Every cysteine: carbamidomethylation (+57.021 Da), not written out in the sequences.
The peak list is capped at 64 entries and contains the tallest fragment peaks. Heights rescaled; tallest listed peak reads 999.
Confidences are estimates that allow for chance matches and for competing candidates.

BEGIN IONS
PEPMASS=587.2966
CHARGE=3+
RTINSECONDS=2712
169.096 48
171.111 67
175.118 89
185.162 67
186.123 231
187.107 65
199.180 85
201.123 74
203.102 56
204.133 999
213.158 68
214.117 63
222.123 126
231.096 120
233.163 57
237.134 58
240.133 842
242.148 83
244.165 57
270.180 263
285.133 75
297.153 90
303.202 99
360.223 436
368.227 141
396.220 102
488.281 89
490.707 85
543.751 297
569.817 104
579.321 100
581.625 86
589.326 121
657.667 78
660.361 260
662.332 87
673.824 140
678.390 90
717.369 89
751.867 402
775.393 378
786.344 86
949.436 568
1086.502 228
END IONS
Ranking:
1) EKGILFHCDATQGVGK	98%
Mods: only the fixed ones; Elemental formula: C76H122N22O24S; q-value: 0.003; From protein: Cysteine desulfurase IscS (iscS, A0ABM8QWA2); Residues whose order the peaks leave open: E1-K2, G3-C8, G15-K16
Explained peaks:
- 204.133: y2
- 303.202: y3
- 360.223: y4
- 488.281: y5
- 589.326: y6
- 660.361: y7
- 775.393: y8
- 751.867: y14 2+
- 186.123: y2-H2O
- 187.107: y2-NH3
- 240.133: b2-H2O
- 297.153: b3-H2O
- 581.625: precursor-NH3 3+
- 171.111: int GI
- 214.117: int GVG
- 285.133: int FH

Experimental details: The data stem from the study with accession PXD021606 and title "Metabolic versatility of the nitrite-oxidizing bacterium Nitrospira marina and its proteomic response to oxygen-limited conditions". Species of origin: Nitrospira marina Nb-295. Experimental condition: strain: Nb-295; material: cells. Cleaved with trypsin. Measurements were performed with Q Exactive as the instrument.